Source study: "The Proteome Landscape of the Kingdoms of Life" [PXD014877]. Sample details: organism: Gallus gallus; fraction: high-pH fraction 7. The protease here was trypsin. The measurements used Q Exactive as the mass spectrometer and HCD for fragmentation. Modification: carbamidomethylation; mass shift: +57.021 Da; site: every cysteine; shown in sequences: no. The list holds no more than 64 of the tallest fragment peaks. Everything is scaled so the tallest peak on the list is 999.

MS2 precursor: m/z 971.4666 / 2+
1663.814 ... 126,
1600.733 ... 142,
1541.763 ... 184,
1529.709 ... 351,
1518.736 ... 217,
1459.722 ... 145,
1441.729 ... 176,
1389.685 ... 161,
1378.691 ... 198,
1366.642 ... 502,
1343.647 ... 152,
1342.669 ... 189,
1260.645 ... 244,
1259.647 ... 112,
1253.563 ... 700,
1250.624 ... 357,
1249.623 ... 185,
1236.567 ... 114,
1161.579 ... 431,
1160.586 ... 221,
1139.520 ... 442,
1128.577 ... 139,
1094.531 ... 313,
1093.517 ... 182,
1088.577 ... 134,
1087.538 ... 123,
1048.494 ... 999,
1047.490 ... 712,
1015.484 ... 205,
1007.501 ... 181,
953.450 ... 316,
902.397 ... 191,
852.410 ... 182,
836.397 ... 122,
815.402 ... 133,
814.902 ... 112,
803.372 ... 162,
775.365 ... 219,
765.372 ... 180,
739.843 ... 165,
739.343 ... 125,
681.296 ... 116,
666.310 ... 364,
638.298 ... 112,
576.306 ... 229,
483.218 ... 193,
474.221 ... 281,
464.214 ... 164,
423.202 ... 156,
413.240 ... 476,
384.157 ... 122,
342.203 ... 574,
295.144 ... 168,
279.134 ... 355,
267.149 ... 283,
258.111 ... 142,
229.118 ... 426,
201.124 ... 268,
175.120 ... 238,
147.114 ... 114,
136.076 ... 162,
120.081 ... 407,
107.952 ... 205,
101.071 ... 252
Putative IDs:
  DLLAYLNGETSTSSSIDR - high, 90%
Elemental formula: C81H132N22O33
Calculated monoisotopic mass: 1940.9327 Da
Error: -7.2 ppm
Species: Gallus gallus
Order not shown by the fragments: D1-L2, G8-E9, T12-D17
Ions assigned:
  136.076 Y immonium
  175.120 y1
  201.124 a2
  229.118 b2
  342.203 b3
  413.240 b4
  576.306 b5
  765.372 y7
  852.410 y8
  953.450 y9
  1139.520 y11
  1253.563 y12
  1366.642 y13
  1529.709 y14
  1600.733 y15
Likely also present: VTEGLVDVILYHQPDDK (2+), giving y1 147.114, y4 474.221, y7 902.397, y8 1015.484, y9 1128.577, y11 1342.669, y12 1441.729